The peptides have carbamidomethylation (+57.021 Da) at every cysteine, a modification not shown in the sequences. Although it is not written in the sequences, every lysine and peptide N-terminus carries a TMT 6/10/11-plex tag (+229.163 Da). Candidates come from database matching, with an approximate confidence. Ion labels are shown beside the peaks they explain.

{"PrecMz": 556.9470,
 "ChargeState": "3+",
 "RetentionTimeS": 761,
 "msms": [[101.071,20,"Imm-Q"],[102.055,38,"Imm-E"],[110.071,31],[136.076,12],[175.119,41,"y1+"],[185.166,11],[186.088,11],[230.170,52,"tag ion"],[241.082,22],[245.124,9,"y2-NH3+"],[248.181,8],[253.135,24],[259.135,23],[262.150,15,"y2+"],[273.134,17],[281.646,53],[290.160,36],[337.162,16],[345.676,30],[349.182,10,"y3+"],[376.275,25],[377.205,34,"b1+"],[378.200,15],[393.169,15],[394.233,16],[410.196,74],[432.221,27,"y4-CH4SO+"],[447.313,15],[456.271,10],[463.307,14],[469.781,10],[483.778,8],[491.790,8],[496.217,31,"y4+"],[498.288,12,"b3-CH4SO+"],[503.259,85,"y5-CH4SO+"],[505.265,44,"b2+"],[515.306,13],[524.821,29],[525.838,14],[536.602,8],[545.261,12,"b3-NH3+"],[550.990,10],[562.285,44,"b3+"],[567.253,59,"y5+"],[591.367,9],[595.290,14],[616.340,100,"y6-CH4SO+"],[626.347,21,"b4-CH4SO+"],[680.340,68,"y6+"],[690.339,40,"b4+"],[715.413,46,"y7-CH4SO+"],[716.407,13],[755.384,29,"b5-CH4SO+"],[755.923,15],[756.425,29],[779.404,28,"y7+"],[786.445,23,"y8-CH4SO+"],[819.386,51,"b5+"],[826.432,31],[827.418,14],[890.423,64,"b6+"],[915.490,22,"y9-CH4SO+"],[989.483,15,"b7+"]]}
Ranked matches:
1. M[+15.9949]QGQEAVLAM[+15.9949]SSR	99%
PTMs: oxidation on M1 and oxidation on M10
Calculated monoisotopic mass: 1667.8174 Da
Explained intensity: 60%
Bond coverage: 12 of 12
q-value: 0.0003
Source protein: Splicing factor 3B subunit 3 (SF3B3, A0A1D6UPS9)
Residues: 706-718
Neutral mass: 1667.819 Da
Residues the ladder does not order: none

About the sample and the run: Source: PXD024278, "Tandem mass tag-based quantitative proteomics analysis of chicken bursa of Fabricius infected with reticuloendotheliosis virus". The sample analysed here came from Gallus gallus. Sample conditions: strain: specific-pathogen-free chicken; material: bursa of Fabricius; fraction: 5. Proteins were digested with trypsin. Instrument: Q Exactive Plus (fragmentation by HCD).